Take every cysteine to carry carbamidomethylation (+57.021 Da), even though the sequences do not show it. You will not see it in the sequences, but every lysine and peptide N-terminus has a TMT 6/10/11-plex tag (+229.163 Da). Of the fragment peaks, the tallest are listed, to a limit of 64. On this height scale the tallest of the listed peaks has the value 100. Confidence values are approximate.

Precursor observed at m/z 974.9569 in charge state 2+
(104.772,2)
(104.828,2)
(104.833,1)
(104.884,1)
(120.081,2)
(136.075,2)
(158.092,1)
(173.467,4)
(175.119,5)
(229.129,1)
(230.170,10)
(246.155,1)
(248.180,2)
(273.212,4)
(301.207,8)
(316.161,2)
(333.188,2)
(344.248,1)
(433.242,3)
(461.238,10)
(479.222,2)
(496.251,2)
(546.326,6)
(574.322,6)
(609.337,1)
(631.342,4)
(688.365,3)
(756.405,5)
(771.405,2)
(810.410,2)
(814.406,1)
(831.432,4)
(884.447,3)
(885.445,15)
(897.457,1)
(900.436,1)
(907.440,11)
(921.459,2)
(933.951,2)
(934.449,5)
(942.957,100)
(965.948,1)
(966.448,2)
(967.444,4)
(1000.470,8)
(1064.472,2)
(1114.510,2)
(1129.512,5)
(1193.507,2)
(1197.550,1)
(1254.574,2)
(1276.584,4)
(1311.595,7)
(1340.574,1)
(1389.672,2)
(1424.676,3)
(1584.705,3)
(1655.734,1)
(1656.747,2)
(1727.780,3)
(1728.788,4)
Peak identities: 175.119 (y1 +R) | 246.155 (y2 +A) | 333.188 (y3 +S) | 496.251 (y4 +Y) | 609.337 (y5 +I) | 756.405 (y6 +F) | 885.445 (y7 +E) | 1000.470 (y8 +D) | 1114.510 (y9 +N) | 301.207 (b1 +A) | 461.238 (b2 +C) | 574.322 (b3 +I) | 631.342 (b4 +G) | 688.365 (b5 +G) | 1064.472 (b8 +M[Oxidation]ND) | 1193.507 (b9 +E) | 1340.574 (b10 +F) | 158.092 (y1-NH3) | 229.129 (y2-NH3) | 316.161 (y3-NH3) | 479.222 (y4-NH3) | 1197.550 (y10-CH4SO) | 1254.574 (y11-CH4SO) | 1311.595 (y12-CH4SO) | 1424.676 (y13-CH4SO) | 1584.705 (y14-CH4SO) | 771.405 (b6-CH4SO) | 1129.512 (b9-CH4SO) | 1276.584 (b10-CH4SO) | 1389.672 (b11-CH4SO) | 273.212 (a1) | 433.242 (a2) | 546.326 (a3) | 942.957 (p-CH4SO++) | 965.948 (p-H2O++) | 966.448 (p-NH3++) | 120.081 (immonium F) | 136.075 (immonium Y) | 230.170 (cleaved tag)
Top candidate: ACIGGM[Oxidation]NDEFIYSAR
How sure: 99%
Modifications: oxidation on M6; Share of listed intensity explained: 80%; Bonds covered: 14 of 14; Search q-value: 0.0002; Protein match: aspartyl aminopeptidase (CTHT_0070450, G0SHL4); Protein's organism: Chaetomium thermophilum; Order not shown by the fragments: none

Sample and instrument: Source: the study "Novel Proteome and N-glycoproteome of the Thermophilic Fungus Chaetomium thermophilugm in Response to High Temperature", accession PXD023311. Origin (species): Thermochaetoides thermophila. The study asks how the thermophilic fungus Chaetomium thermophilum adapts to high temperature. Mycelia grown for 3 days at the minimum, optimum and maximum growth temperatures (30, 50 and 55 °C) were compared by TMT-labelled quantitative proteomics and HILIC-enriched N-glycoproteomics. Conditions of this sample: strain: CGMCC 3.17990; material: mycelium; medium: CCM medium; time: 3 days growth; temperature: 30, 50 and 55 °C mixed in one TMT set; fraction: 15. Protein digestion was performed with trypsin. Fragmentation was carried out by HCD, with Q Exactive Plus as the instrument.